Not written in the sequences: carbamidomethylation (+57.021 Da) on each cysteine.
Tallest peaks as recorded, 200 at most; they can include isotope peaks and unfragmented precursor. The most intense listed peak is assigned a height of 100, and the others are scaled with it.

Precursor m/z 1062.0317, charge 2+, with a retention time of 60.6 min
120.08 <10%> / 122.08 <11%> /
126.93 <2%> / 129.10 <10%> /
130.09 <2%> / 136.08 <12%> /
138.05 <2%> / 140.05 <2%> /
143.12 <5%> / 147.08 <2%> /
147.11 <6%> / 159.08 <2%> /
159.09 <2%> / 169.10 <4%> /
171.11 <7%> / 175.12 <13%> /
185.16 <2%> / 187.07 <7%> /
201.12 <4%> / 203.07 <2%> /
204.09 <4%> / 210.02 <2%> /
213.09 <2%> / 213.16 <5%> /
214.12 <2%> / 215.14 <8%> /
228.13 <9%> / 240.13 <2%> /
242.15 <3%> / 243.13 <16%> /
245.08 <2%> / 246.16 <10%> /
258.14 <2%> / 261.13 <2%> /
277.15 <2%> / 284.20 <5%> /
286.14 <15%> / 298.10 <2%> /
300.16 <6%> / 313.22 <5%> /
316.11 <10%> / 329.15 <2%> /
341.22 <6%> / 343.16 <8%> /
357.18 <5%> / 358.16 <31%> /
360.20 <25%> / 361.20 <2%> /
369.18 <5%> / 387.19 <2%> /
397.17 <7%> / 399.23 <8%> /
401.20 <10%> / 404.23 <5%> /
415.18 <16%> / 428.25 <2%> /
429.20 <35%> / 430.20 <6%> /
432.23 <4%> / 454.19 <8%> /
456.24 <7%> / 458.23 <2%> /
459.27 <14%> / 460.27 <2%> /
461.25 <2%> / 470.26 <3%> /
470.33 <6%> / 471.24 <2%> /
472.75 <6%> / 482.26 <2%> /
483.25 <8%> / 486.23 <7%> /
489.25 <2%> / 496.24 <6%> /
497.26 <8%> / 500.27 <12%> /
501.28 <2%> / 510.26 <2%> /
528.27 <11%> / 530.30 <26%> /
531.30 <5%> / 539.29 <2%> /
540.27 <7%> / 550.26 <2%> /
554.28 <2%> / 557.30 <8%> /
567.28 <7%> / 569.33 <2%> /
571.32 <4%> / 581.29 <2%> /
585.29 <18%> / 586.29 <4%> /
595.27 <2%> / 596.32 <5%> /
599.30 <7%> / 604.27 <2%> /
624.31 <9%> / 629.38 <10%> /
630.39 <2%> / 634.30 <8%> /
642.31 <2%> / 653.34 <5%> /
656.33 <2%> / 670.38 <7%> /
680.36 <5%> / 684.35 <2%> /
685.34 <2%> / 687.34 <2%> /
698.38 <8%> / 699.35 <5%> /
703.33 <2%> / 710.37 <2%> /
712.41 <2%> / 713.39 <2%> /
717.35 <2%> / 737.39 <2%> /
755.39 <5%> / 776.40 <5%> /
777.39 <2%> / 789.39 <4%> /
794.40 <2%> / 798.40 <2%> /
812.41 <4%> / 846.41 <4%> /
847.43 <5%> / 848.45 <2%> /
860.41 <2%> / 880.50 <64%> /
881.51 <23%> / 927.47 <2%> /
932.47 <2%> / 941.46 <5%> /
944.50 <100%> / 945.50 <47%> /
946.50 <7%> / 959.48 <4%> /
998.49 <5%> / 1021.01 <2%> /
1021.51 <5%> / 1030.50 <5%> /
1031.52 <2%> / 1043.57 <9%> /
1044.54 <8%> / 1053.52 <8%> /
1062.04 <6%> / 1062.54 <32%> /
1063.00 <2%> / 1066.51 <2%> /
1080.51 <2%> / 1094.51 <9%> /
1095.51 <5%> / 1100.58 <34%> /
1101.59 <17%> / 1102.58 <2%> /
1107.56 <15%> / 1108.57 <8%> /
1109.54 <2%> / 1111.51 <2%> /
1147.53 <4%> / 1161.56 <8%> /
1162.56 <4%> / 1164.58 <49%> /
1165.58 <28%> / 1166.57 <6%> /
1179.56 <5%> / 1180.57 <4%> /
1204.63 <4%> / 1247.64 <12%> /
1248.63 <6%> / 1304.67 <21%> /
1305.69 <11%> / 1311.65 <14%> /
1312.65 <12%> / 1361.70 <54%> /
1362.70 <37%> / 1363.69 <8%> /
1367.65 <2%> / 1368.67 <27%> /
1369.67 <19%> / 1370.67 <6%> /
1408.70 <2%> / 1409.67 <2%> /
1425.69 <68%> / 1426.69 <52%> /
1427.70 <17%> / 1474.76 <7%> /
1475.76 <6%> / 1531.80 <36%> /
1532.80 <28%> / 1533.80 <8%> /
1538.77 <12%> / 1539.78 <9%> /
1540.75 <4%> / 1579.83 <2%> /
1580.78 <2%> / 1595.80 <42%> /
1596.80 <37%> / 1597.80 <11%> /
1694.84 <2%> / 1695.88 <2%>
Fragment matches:
* 175.12 = y(1)
* 246.16 = y(2)
* 360.20 = y(3)
* 459.27 = y(4)
* 530.30 = y(5)
* 776.40 = y(7)
* 944.50 = y(9)
* 1107.56 = y(10)
* 554.28 = y(10)^2
* 1164.58 = y(11)
* 1311.65 = y(12)
* 656.33 = y(12)^2
* 1368.67 = y(13)
* 1425.69 = y(14)
* 1538.77 = y(15)
* 1595.80 = y(16)
* 798.40 = y(16)^2
* 243.13 = b(2)
* 358.16 = b(3)
* 429.20 = b(4)
* 528.27 = b(5)
* 585.29 = b(6)
* 698.38 = b(7)
* 755.39 = b(8)
* 812.41 = b(9)
* 959.48 = b(10)
* 1179.56 = b(12)
* 880.50 = y(9)-64
* 927.47 = y(9)-17
* 1100.58 = y(11)-64
* 1247.64 = y(12)-64
* 1304.67 = y(13)-64
* 1361.70 = y(14)-64
* 1531.80 = y(16)-64
* 510.26 = b(5)-18
* 567.28 = b(6)-18
* 680.36 = b(7)-18
* 737.39 = b(8)-18
* 794.40 = b(9)-18
* 941.46 = b(10)-18
* 998.49 = b(11)-18
* 1161.56 = b(12)-18
* 215.14 = a(2)
* 401.20 = a(4)
* 500.27 = a(5)
* 670.38 = a(7)
* 1053.52 = prec-17^2
* 1062.04 = prec^2
* 143.12 = int AV-28
* 159.08 = int DA-28
* 169.10 = int PA
* 171.11 = int AV
* 187.07 = int DA
* 214.12 = int VN
* 228.13 = int AVG
* 245.08 = int ED
* 261.13 = int YP
* 286.14 = int DAV
* 341.22 = int AVGL
* 343.16 = int DAVG
* 415.18 = int EDAV
* 120.08 = F immonium
* 136.08 = Y immonium
* 361.20 = y(3) iso1
* 430.20 = b(4) iso1
* 460.27 = y(4) iso1
* 501.28 = a(5) iso1
* 531.30 = y(5) iso1
* 586.29 = b(6) iso1
* 881.51 = y(9)-64 iso1
* 945.50 = y(9) iso1
* 946.50 = y(9) iso2
* 1101.59 = y(11)-64 iso1
* 1102.58 = y(11)-64 iso2
* 1108.57 = y(10) iso1
* 1162.56 = b(12)-18 iso1
* 1165.58 = y(11) iso1
* 1180.57 = b(12) iso1
* 1305.69 = y(13)-64 iso1
* 1312.65 = y(12) iso1
* 1362.70 = y(14)-64 iso1
* 1369.67 = y(13) iso1
* 1370.67 = y(13) iso2
* 1426.69 = y(14) iso1
* 1427.70 = y(14) iso2
* 1532.80 = y(16)-64 iso1
* 1533.80 = y(16)-64 iso2
* 1539.78 = y(15) iso1
* 1596.80 = y(16) iso1
* 1597.80 = y(16) iso2
Interpretation: LEDAVGLGGFGYPAM[+15.9949]VAVNAR
Certainty: 0.99
Monoisotopic mass: 2122.0517 Da | Precursor mass error: -1.4 ppm | Intensity explained: 75% | Measured neutral mass: 2122.049 Da | Order taken from the database: L1-E2, P13-A14, M15-V16

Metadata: Cleaved with trypsin. Spectra were acquired by HCD fragmentation.